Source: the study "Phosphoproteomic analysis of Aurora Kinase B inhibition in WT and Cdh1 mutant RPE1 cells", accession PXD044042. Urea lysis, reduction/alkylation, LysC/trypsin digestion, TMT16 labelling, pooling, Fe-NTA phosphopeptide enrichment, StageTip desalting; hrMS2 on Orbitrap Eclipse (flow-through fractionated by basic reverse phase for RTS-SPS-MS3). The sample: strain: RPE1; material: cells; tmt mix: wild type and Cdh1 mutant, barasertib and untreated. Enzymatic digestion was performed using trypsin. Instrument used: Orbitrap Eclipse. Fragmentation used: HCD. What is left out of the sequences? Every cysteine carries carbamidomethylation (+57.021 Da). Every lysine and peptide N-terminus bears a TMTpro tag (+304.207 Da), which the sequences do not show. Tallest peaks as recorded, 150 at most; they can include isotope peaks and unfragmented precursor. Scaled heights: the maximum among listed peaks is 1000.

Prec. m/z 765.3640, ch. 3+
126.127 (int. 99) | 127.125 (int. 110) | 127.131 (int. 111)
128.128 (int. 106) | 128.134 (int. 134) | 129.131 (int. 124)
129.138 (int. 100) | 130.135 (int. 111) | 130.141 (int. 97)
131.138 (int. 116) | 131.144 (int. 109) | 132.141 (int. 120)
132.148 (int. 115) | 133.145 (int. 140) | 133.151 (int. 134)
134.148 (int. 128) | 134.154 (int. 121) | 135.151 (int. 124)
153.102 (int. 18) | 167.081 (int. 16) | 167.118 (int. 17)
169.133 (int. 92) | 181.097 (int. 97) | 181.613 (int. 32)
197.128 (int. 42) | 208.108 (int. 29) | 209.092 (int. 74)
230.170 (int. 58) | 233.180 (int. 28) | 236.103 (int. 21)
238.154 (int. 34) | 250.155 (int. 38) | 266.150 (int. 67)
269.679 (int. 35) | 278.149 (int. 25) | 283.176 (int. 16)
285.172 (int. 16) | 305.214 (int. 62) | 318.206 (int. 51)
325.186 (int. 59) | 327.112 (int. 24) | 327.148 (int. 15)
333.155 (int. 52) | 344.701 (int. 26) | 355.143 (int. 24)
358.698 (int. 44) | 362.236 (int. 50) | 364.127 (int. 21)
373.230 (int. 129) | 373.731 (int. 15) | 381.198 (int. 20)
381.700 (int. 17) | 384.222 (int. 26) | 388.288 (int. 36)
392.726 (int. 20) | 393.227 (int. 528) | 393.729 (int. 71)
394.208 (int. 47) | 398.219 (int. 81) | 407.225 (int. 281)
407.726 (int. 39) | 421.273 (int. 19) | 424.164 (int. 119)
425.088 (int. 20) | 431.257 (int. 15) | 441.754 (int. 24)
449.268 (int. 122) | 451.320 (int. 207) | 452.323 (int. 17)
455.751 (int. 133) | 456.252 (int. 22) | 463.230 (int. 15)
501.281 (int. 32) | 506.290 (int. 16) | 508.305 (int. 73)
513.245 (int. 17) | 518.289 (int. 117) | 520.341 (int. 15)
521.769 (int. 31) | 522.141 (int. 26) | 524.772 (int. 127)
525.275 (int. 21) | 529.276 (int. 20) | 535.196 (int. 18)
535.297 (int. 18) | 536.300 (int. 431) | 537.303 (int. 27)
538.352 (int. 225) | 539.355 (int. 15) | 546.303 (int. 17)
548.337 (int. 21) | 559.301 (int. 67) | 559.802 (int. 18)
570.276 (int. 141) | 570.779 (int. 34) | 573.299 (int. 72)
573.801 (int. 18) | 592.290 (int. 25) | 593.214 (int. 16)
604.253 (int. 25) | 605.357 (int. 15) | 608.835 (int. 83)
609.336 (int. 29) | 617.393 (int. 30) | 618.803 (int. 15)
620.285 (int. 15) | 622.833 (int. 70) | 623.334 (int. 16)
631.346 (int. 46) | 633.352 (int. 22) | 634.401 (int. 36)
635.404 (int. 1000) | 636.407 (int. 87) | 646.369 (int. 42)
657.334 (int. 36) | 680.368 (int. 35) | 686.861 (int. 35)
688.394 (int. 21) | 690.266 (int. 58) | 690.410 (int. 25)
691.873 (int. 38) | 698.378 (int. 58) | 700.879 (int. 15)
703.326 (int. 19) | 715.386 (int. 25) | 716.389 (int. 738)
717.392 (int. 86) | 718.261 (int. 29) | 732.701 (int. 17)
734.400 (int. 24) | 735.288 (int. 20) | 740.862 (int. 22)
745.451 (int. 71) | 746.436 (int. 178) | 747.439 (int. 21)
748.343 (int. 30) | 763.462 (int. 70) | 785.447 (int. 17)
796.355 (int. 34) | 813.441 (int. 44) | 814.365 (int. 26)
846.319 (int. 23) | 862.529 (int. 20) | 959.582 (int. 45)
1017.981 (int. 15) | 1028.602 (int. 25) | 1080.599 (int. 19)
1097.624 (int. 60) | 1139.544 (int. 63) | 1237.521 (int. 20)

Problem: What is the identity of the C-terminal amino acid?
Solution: K = lysine.

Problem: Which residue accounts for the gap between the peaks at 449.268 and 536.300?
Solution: Subtraction gives 87.032, which matches the residue mass of serine (S) (87.032).

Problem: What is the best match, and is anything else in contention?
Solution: GSSPT(+79.97)PPCS(+79.97)PVQPSK
How sure: 98%
Next best: none

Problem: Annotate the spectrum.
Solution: 126.127 reporter ion, 127.125 reporter ion, 127.131 reporter ion, 128.128 reporter ion, 128.134 reporter ion, 129.131 reporter ion, 129.138 reporter ion, 130.135 reporter ion, 130.141 reporter ion, 131.138 reporter ion, 131.144 reporter ion, 132.141 reporter ion, 132.148 reporter ion, 133.145 reporter ion, 133.151 reporter ion, 134.148 reporter ion, 134.154 reporter ion, 135.151 reporter ion, 169.133 int PV-CO, 197.128 int PV, 269.679 y2++, 305.214 cleaved tag, 318.206 y3++, 325.186 int PVQ, 355.143 int PPC, 362.236 b1, 364.127 int S(+79.97)PV, 373.230 y4-H2O++, 373.731 y4-H2O++ iso1, 421.273 a2, 425.088 int PCS(+79.97), 431.257 b2-H2O, 449.268 b2, 451.320 y1, 452.323 y1 iso1, 508.305 a3, 518.289 b3-H2O, 520.341 y2-H2O, 522.141 int PPCS(+79.97), 536.300 b3, 537.303 b3 iso1, 538.352 y2, 539.355 y2 iso1, 605.357 a4, 617.393 y3-H2O, 633.352 b4, 635.404 y3, 636.407 y3 iso1, 691.873 y10-H3PO4++, 716.389 b5-H3PO4, 717.392 b5-H3PO4 iso1, 718.261 int PPCS(+79.97)PV, 732.701 precursor-H3PO4+++, 740.862 y10++, 745.451 y4-H2O, 746.436 y4-NH3, 747.439 y4-NH3 iso1, 763.462 y4, 796.355 b5-H2O, 813.441 b6-H3PO4, 814.365 b5, 862.529 y5, 959.582 y6, 1028.602 y7-H3PO4, 1237.521 b9-H3PO4

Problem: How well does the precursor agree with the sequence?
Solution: The error is -0.4 ppm, given a calculated m/z of 765.3643.

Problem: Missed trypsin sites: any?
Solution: Count: 0.

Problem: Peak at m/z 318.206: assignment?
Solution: The signal at m/z 318.206 is annotated y3++: the last 3 residues (PSK), charge 2+.